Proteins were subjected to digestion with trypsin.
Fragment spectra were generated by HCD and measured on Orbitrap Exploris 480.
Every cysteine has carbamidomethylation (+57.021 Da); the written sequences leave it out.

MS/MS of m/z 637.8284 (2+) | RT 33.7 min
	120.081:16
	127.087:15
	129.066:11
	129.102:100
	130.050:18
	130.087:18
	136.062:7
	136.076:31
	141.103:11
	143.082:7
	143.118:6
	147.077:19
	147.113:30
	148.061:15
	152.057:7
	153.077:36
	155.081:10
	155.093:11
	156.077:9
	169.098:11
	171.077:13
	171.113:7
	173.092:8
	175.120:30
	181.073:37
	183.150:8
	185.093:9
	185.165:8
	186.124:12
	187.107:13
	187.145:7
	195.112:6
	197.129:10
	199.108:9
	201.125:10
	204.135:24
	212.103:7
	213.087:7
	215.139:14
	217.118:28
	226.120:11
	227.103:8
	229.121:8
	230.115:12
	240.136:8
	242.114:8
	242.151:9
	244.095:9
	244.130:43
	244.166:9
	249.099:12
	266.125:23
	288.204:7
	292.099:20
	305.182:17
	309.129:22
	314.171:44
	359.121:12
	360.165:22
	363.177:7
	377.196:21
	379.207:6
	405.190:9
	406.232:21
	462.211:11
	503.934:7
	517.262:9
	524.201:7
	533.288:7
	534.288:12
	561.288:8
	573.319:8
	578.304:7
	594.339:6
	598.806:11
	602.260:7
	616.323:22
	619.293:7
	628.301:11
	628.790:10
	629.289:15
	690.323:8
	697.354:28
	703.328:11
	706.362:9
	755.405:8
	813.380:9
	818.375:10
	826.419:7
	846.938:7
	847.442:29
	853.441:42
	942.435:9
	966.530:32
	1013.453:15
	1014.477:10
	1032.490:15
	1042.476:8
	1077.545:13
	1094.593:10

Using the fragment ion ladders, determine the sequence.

From precursor m/z 637.8284 and charge 2+, the neutral mass comes to 1273.642 Da.

y ladder, starting at 19.018 for water plus a proton, read from the C-terminus:
y1 147.113: +128.095 = K
y2 204.135: +57.022 = G
y3 305.182: +101.047 = T
y4 406.232: +101.050 = T
y5 534.288: +128.056 = Q
y6 697.354: +163.066 = Y
y(n) 853.441: +156.087 = a gap that may be R, or G + V (this step gives no order)
y(n) 966.530: +113.089 = L/I
y(n) 1094.593: +128.063 = Q
Difference between MH+ and the last y ion: 180.06 = H with the terminal +43.01

We read the b series from the N-terminus, starting from a proton (1.007):
b1 181.073: +180.066 = H with the terminal +43.01
b2 309.129: +128.056 = Q
b(n) 578.304: +269.175 = a gap that may be L/I + R (this step gives no order)

Together the steps give [Carbamyl]-HQL{156.087}YQTTGK, with each open stretch written as its mass. Read L as L or I.

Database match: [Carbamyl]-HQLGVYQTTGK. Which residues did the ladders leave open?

GV weighs 156.090, for the gap of 156.087.
The peptide's calculated mass is 1273.641 Da.

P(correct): 90%
Ions assigned: 129.10 (y1-H2O+); 130.09 (y1-NH3+); 136.08 (immonium Y); 147.11 (y1+); 153.08 (a1+); 181.07 (b1+); 186.12 (y2-H2O+); 187.11 (y2-NH3+); 204.14 (y2+); 305.18 (y3+); 309.13 (b2+); 405.19 (b3-NH3+); 406.23 (y4+); 462.21 (b4-NH3+); 517.26 (y5-NH3+); 534.29 (y5+); 578.30 (b5+); 697.35 (y6+); 853.44 (y8+); 966.53 (y9+); 1077.55 (y10-NH3+); 1094.59 (y10+)